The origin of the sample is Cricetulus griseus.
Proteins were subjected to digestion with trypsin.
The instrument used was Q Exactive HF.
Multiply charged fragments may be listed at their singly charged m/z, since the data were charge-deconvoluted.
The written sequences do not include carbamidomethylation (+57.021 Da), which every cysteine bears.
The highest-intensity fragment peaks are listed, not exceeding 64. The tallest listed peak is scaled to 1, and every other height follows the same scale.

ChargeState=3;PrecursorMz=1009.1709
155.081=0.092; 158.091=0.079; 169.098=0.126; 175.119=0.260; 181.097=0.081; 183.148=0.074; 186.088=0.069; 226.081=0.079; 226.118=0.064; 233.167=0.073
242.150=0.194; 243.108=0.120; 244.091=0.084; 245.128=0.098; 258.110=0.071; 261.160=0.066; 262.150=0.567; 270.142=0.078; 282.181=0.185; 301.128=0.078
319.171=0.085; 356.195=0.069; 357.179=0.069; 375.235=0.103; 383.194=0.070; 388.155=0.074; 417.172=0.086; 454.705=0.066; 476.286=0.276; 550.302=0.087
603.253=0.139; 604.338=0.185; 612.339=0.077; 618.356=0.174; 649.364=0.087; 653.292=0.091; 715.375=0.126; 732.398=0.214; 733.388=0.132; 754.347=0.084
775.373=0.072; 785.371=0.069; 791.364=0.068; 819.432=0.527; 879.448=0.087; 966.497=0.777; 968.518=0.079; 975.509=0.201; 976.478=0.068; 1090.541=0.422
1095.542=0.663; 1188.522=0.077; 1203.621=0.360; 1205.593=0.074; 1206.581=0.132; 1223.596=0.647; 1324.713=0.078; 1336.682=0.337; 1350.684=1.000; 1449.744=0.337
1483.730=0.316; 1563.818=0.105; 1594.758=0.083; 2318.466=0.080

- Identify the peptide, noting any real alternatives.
  SSQNWSLAADAGLLQFLQEFSQQTISR
Chance of being right: 99%

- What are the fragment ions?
  y1-NH3 (158.091); y1 (175.119); int. LQ (242.150); int. QN (243.108); int. DAG (244.091); y2-NH3 (245.128); int. QE (258.110); int. FL (261.160); y2 (262.150); int. NW (301.128); int. DAGL (357.179); y3 (375.235); b4 (417.172); y4 (476.286); b5 (603.253); y5 (604.338); y6-NH3 (715.375); y6 (732.398); y7 (819.432); y8 (966.497); y9 (1095.542); b12 (1188.522); y22-NH3(2+) (1203.621); y10-H2O (1205.593); y10-NH3 (1206.581); y10 (1223.596); y11 (1336.682); y12 (1483.730); y13-NH3 (1594.758)

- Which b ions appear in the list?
  b4, b5 and b12.

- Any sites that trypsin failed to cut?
  None.

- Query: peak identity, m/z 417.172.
  m/z 417.172 is b4: the first 4 residues (SSQN), charge 1+.